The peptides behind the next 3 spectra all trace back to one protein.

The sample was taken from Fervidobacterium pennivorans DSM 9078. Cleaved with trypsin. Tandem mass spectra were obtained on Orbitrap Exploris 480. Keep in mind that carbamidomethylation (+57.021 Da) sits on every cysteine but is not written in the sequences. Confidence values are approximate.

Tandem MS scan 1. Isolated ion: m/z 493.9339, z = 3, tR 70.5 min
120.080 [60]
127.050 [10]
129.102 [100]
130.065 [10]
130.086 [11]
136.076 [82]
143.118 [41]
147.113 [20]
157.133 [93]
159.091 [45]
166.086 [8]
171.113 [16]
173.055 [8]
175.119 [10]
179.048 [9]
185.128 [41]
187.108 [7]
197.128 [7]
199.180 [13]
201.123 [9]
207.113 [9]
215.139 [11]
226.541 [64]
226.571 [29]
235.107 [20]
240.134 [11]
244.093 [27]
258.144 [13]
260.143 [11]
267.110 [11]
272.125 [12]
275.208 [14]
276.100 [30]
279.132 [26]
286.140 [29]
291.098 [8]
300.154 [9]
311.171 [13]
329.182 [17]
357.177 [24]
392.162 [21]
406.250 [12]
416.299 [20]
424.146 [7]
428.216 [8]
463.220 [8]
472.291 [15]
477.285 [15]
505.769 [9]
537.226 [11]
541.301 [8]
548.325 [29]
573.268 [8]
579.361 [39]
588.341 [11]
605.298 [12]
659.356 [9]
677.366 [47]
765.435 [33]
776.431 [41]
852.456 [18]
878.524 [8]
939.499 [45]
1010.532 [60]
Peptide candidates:
* LADGIAYVEAAMKK (prob. 0.99)
Fragment annotation: y1-H2O 129.102, a2 157.133, immonium Y 136.076, y9 1010.532, y6 677.366, y8 939.499, b2 185.128, y7 776.431, y5 548.325, int DGI 286.140, int ADG 244.093, b4 357.177, y1 147.113, a4 329.182, y4 477.285, y2 275.208, y3 406.250, int EAA 272.125, y1-NH3 130.086, y9^2+ 505.769, b3 300.154, y6-H2O 659.356, b6 541.301, int AYVE 463.220

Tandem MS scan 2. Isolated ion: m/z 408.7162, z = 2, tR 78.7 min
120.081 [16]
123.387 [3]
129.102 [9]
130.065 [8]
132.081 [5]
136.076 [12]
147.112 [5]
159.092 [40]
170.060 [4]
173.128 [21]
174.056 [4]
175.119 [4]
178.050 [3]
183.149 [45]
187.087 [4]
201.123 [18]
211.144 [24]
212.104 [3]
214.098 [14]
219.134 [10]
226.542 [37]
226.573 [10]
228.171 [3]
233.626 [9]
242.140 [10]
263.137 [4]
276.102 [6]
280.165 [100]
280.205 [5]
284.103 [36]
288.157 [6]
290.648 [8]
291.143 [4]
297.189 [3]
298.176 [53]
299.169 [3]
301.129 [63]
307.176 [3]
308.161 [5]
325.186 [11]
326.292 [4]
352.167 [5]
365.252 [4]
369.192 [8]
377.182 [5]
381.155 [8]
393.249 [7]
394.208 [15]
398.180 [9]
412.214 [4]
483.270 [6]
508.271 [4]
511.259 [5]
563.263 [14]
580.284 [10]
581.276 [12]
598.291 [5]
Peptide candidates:
* WNPISIS (prob. 0.85)
Fragment annotation: int PIS-H2O 280.165, b2 301.129, int PIS 298.176, immonium W 159.092, b2-NH3 284.103, y2-H2O 201.123, b5-NH3 581.276, int NPI 325.186, y2 219.134, b5-H2O 580.284, b3 398.180, b3-NH3 381.155, y3-H2O 288.157, a4 483.270, b5 598.291, b4 511.259, int NPIS 412.214

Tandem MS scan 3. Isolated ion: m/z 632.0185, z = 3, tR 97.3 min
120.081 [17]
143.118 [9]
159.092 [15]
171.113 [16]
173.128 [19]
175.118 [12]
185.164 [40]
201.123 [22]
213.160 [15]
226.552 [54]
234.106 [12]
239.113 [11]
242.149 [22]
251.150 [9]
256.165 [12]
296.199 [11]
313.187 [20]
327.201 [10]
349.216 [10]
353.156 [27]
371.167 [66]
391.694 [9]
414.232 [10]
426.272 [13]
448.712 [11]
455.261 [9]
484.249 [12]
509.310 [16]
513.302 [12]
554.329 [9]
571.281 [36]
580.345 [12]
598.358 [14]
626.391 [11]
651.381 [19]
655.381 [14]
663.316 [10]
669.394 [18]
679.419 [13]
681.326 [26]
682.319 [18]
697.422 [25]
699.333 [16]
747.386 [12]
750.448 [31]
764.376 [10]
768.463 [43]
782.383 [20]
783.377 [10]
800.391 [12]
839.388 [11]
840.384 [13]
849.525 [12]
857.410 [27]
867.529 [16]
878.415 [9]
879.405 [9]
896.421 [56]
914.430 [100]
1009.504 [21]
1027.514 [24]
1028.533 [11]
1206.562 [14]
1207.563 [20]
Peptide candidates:
* VTIQALAAVLGGTQSLHTN (prob. 0.99)
Fragment annotation: y9 914.430, y3 371.167, y9-H2O 896.421, b8 768.463, int VL-CO 185.164, y5 571.281, b8-H2O 750.448, y8 857.410, y3-H2O 353.156, y6-H2O 681.326, b7 697.422, y10 1027.514, b2 201.123, int IQ 242.149, y10-H2O 1009.504, y7-H2O 782.383, int IQA 313.187, a2 173.128, y6-NH3 682.319, b9 867.529, int AV 171.113, int VL 213.160, y8-NH3 840.384, b7-H2O 679.419, int IQAL 426.272, int ALA 256.165, y2 234.106, b9-H2O 849.525, y7 800.391, b5 513.302, y4 484.249, b3-H2O 296.199, b6 626.391, y9-H2O^2+ 448.712, int HT 239.113, int TIQA 414.232, int ALAA 327.201, y7-H2O^2+ 391.694, int LH 251.150, int AV-CO 143.118

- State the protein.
  methylmalonyl-CoA mutase (Ferpe_2025, H9UEX9).

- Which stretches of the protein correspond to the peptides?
  WNPISIS (229-235), LADGIAYVEAAMKK (254-267), VTIQALAAVLGGTQSLHTN (343-361).

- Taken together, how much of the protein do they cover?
  The coverage comes to 40 of 554 residues, or 7%.